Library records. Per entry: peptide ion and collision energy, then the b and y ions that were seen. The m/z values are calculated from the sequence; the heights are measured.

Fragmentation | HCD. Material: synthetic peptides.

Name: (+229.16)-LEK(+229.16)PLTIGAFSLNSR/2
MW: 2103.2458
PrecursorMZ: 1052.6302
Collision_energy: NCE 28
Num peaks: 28
175.119 21 y1
262.151 9 y2
343.254 37 b1
376.194 8 y3
472.297 46 b2
489.278 5 y4
576.310 10 y5
627.415 5 b7^2+
691.445 11 b9^2+
723.378 6 y6
764.979 11 b10^2+
794.416 5 y7
808.495 15 b11^2+
816.985 67 y13^2+
829.555 100 b3
851.437 25 y8
865.037 8 b12^2+
881.507 22 y14^2+
922.058 10 b13^2+
926.608 6 b4
964.521 14 y9
1039.692 12 b5
1065.569 14 y10
1140.739 9 b6
1253.823 10 b7
1275.706 63 y12
1632.964 6 y13
1762.006 5 y14

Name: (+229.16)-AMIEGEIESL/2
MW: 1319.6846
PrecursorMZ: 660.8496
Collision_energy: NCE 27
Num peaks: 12
132.102 12 y1
219.134 44 y2
348.177 7 y3
432.248 3 b2
461.261 2 y4
545.332 8 b3
674.374 19 b4
731.396 8 b5
860.439 100 b6
973.523 41 b7
1102.565 35 b8
1189.597 2 b9

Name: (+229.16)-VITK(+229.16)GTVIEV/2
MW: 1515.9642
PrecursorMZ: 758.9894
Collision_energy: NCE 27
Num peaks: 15
247.129 1 y2
329.239 16 b1
360.213 1 y3
442.323 8 b2
479.328 2 b5^2+
529.852 14 b6^2+
543.370 2 b3
579.387 53 b7^2+
635.929 86 b8^2+
700.450 100 b9^2+
974.608 1 y7
1058.697 1 b6
1075.656 5 y8
1157.766 2 b7
1188.740 7 y9

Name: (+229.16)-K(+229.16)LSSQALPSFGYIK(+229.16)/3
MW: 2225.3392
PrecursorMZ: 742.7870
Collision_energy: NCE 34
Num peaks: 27
350.760 1 b2^2+
376.276 19 y1
394.276 3 b3^2+
437.792 4 b4^2+
489.360 15 y2
501.821 42 b5^2+
520.803 13 y7^2+
537.340 100 b6^2+
577.345 2 y8^2+
587.428 3 b1
593.882 69 b7^2+
642.408 2 b8^2+
652.423 7 y3
685.924 6 b9^2+
709.445 20 y4
759.458 1 b10^2+
787.544 1 b3
787.969 3 b11^2+
856.513 8 y5
869.501 1 b12^2+
874.576 1 b4
943.545 7 y6
1002.635 4 b5
1040.598 33 y7
1073.672 9 b6
1153.682 1 y8
1186.756 8 b7

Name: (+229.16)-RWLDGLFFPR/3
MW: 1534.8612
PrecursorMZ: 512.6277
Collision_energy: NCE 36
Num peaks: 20
175.119 40 y1
193.639 11 b1^2+
272.172 18 y2
286.679 8 b2^2+
386.271 5 b1
400.734 100 b4^2+
419.240 20 y3
429.245 15 b5^2+
485.787 22 b6^2+
559.321 42 b7^2+
566.309 45 y4
632.856 20 b8^2+
679.393 7 y5
736.414 61 y6
800.462 5 b4
851.441 19 y7
857.483 6 b5
964.525 6 y8
970.567 9 b6
1117.636 7 b7

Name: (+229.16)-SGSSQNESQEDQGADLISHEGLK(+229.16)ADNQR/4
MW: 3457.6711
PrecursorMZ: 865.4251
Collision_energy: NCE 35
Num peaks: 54
175.119 13 y1
303.178 4 y2
317.202 6 b1
374.224 9 b2
417.220 61 y3
461.256 33 b3
466.255 4 y10^3+
480.775 3 y6^2+
532.247 8 y4
532.960 2 y12^3+
537.317 3 y7^2+
548.288 43 b4
565.828 22 y8^2+
570.655 4 y13^3+
603.284 12 y5
608.997 3 y14^3+
630.349 21 y9^2+
632.676 2 y15^3+
651.683 6 y16^3+
676.346 100 b5
694.369 6 y17^3+
698.878 30 y10^2+
732.712 2 y18^3+
742.394 92 y11^2+
775.726 1 y19^3+
790.389 67 b6
798.936 44 y12^2+
818.412 1 y20^3+
855.478 61 y13^2+
890.437 3 y22^3+
912.992 45 y14^2+
919.432 78 b7
948.510 27 y15^2+
960.542 9 y6
977.021 99 y16^2+
1006.464 41 b8
1014.827 1 b25^3+
1041.051 29 y17^2+
1073.626 3 y7
1098.564 50 y18^2+
1130.648 24 y8
1134.522 21 b9
1163.085 36 y19^2+
1227.115 9 y20^2+
1259.691 14 y9
1263.565 12 b10
1270.631 15 y21^2+
1335.152 1 y22^2+
1378.592 14 b11
1396.749 9 y10
1483.781 19 y11
1506.651 2 b12
1596.865 4 y12
1709.950 2 y13

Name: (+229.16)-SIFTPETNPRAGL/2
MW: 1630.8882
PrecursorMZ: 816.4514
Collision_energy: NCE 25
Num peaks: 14
260.160 5 y3
317.202 82 b1
430.286 100 b2
513.314 37 y5
577.355 60 b3
627.357 6 y6
678.402 98 b4
686.875 12 b10^2+
728.405 41 y7
904.498 22 b6
954.500 58 y9
1005.545 7 b7
1119.588 11 b8
1202.616 15 y11

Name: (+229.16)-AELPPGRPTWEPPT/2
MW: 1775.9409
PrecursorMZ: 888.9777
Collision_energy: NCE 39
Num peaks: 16
217.118 35 y2
301.207 62 b1
314.171 59 y3
430.250 100 b2
475.785 6 b7^2+
543.334 54 b3
640.387 7 b4
667.875 7 b10^2+
732.396 35 b11^2+
780.922 7 b12^2+
1040.516 4 y9
1137.569 8 y10
1234.621 43 y11
1347.706 11 y12
1463.784 9 b11
1476.748 4 y13

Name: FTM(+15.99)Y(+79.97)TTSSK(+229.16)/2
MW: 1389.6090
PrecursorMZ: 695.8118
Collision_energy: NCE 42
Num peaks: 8
249.123 14 b2
376.276 66 y1
396.159 7 b3
463.308 71 y2
550.340 100 y3
651.387 97 y4
752.435 67 y5
995.465 27 y6

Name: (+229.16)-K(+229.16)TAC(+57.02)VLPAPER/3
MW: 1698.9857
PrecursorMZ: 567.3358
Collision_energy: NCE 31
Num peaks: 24
175.119 52 y1
285.156 7 y5^2+
294.218 9 b1^2+
344.742 9 b2^2+
380.260 15 b3^2+
401.214 7 y3
460.275 40 b4^2+
472.251 3 y4
509.810 60 b5^2+
566.352 100 b6^2+
569.304 74 y5
587.428 2 b1
614.878 6 b7^2+
650.397 44 b8^2+
682.388 16 y6
759.513 2 b3
763.444 15 b10^2+
781.457 9 y7
919.544 3 b4
941.487 10 y8
1012.524 6 y9
1018.612 6 b5
1113.572 7 y10
1131.696 15 b6

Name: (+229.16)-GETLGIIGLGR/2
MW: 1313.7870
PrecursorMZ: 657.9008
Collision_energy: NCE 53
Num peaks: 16
175.119 48 y1
232.140 14 y2
287.192 24 b1
345.224 5 y3
402.246 12 y4
416.234 47 b2
515.330 9 y5
517.282 62 b3
630.366 35 b4
685.436 5 y7
687.387 100 b5
798.520 3 y8
800.472 12 b6
899.567 3 y9
913.556 1 b7
970.577 1 b8

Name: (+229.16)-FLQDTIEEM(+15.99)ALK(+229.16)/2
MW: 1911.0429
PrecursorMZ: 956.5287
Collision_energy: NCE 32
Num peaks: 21
376.276 76 y1
377.239 59 b1
489.360 28 y2
490.323 45 b2
560.397 26 y3
618.381 33 b3
707.432 10 y4
733.408 100 b4
834.456 32 b5
836.475 11 y5
965.518 15 y6
1076.583 33 b7
1078.602 7 y7
1179.649 22 y8
1205.625 29 b8
1294.676 11 y9
1352.661 5 b9
1422.735 10 y10
1423.698 11 b10
1535.819 11 y11
1536.782 13 b11

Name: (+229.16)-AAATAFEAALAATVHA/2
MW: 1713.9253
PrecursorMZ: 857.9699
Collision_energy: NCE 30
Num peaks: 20
227.114 66 y2
301.207 17 b1
326.182 12 y3
372.244 20 b2
427.230 15 y4
443.282 22 b3
498.267 24 y5
544.329 12 b4
569.304 17 y6
615.366 29 b5
682.388 12 y7
762.435 17 b6
813.446 100 b15^2+
891.477 29 b7
962.514 49 b8
1033.552 78 b9
1146.636 44 b10
1217.673 54 b11
1288.710 10 b12
1389.758 15 b13